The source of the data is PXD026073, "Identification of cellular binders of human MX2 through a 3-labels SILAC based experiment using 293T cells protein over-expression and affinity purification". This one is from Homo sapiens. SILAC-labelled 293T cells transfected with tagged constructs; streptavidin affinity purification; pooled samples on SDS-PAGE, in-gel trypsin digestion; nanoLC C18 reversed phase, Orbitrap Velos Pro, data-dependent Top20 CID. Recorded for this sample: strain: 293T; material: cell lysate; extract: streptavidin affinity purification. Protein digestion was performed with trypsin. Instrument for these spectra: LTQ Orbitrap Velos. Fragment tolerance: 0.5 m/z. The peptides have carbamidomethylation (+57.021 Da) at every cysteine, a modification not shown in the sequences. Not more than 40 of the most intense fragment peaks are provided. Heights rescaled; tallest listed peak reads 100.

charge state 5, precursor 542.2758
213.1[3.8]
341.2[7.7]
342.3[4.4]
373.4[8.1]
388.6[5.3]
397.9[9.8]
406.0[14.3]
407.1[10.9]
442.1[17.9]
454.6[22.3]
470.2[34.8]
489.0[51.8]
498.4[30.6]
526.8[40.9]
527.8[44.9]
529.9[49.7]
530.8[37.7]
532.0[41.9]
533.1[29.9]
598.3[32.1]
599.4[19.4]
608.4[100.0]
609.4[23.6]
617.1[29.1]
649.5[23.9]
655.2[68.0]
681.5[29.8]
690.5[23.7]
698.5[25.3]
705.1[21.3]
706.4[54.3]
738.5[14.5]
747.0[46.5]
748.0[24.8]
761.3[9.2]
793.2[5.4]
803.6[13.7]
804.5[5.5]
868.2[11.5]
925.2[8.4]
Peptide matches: not identified
Measured neutral mass: 2706.343 Da